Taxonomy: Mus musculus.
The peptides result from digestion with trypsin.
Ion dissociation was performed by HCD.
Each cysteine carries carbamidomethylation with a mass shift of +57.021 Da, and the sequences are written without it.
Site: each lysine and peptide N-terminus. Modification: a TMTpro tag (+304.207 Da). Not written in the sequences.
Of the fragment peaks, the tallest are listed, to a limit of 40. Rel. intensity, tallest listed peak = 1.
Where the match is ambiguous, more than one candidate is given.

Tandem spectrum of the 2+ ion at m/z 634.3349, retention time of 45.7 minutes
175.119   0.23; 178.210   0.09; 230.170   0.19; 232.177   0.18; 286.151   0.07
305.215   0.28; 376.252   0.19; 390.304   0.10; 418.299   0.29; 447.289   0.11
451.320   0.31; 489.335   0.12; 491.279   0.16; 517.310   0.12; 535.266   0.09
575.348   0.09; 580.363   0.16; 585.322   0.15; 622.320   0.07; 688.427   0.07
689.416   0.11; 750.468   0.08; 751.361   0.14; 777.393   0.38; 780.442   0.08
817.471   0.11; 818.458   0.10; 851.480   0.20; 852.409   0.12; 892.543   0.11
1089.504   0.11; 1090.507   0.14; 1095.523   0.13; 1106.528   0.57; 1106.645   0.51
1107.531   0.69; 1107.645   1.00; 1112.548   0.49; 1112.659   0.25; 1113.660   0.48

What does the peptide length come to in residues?
Residue count: 8.

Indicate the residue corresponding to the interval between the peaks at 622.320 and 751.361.
Between the peaks lies a gap of 129.041, matching glutamate (E), for which the residue mass is 129.043.

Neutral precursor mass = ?
Computed: 1266.655 Da. Method: (m/z − 1.00728) × 2.

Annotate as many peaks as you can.
175.119: y1 +R | 517.310: y4 +TLQ | 777.393: y6 +ME | 376.252: b1 +A | 491.279: b2 +D | 622.320: b3 +M | 751.361: b4 +E | 852.409: b5 +T | 286.151: y2-NH3 | 305.215: intact tag

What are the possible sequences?
#1 ADMETLQR | 0.99

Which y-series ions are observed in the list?
y1, y4 and y6.